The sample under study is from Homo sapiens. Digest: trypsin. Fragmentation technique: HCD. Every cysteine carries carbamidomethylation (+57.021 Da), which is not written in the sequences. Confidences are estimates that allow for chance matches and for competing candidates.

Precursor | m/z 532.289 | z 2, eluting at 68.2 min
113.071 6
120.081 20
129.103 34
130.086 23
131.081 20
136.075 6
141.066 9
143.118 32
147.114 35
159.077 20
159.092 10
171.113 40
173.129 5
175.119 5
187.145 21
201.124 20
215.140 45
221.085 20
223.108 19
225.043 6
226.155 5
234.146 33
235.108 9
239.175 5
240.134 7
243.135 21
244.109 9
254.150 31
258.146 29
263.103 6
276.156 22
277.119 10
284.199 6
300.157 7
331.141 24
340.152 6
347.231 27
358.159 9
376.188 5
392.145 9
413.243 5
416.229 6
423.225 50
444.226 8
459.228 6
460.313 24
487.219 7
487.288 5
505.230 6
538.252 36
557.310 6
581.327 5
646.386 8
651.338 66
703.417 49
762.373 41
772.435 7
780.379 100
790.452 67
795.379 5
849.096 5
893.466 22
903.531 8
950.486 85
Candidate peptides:
1. LGIQ[Deamidated]LDFEK (confidence 99%)
Molecular formula: C49H78N10O16
Theoretical neutral mass: 1062.5597 Da
Backbone bonds with an ion: 8 of 8
Protein: Structural maintenance of chromosomes protein 1A (SMC1A, Q14683)
Protein positions: 817-825
Organism: Homo sapiens
Marked peaks:
113.071 6 none
120.081 20 imm(F)
129.103 34 y1-H2O
130.086 23 y1-NH3
131.081 20 none
136.075 6 none
141.066 9 none
143.118 32 a2
147.114 35 y1
159.077 20 none
159.092 10 none
171.113 40 b2
173.129 5 none
175.119 5 none
187.145 21 none
201.124 20 none
215.140 45 IQ[Deamidated]-CO internal
221.085 20 none
223.108 19 none
225.043 6 none
226.155 5 none
234.146 33 none
235.108 9 DF-CO internal
239.175 5 none
240.134 7 none
243.135 21 IQ[Deamidated] internal
244.109 9 none
254.150 31 none
258.146 29 y2-H2O
263.103 6 DF internal
276.156 22 y2
277.119 10 FE internal
284.199 6 b3
300.157 7 GIQ[Deamidated] internal
331.141 24 none
340.152 6 none
347.231 27 none
358.159 9 Q[Deamidated]LD internal
376.188 5 LDF internal
392.145 9 DFE internal
413.243 5 b4
416.229 6 none
423.225 50 y3
444.226 8 none
459.228 6 none
460.313 24 none
487.219 7 none
487.288 5 none
505.230 6 Q[Deamidated]LDF internal
538.252 36 y4
557.310 6 none
581.327 5 none
646.386 8 none
651.338 66 y5
703.417 49 none
762.373 41 y6-H2O
772.435 7 none
780.379 100 y6
790.452 67 none
795.379 5 none
849.096 5 none
893.466 22 y7
903.531 8 none
950.486 85 y8